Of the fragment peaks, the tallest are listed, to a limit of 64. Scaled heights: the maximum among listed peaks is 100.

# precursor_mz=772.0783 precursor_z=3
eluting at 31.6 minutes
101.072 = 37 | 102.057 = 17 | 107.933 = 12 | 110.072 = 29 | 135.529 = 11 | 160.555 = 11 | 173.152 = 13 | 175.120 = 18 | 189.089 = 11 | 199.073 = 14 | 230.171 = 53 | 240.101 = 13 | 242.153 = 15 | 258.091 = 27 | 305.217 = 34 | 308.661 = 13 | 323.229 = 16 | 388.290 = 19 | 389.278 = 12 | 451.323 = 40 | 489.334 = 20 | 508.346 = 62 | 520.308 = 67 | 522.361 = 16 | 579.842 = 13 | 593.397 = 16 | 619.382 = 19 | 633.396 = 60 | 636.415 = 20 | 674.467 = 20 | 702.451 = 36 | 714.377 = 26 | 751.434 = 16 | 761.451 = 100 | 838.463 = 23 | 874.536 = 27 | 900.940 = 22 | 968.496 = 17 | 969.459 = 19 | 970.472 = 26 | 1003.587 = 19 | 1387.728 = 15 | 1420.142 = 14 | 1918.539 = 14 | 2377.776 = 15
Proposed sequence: [TMTpro]-SGALQIEQSEESDQGK[TMTpro]
ID confidence: secure, 99%
Other candidates: none
Modified residues: a TMTpro tag on the N-terminus and a TMTpro tag on K16
Formula: C84[13C]14H162N22[15N]4O37
Precursor mass error: +8.0 ppm
Intensity explained: 50%
Backbone bonds with an ion: 10 of 15
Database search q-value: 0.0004
Source protein: Isoform J of Receptor-type tyrosine-protein phosphatase delta (Ptprd, Q64487-10)
Residues: 180-195
Species: Mus musculus
Neutral mass: 2313.213 Da
Stretches of unproven order: S1-A3, Q8-E11
Peak annotations:
imm(Q) 101.072
imm(E) 102.057
GAL internal 242.153
cleaved tag 305.217
y1 451.323
y2 508.346
b3 520.308
y3-17 619.382
b4 633.396
y3 636.415
y4 751.434
b5 761.451
y5 838.463
b6 874.536
b7 1003.587

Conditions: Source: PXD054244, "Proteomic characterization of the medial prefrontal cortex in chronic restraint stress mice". The analysed material came from Mus musculus. Sample conditions: material: medial prefrontal cortex. enzyme=trypsin. Spectra were acquired on Orbitrap Fusion Lumos.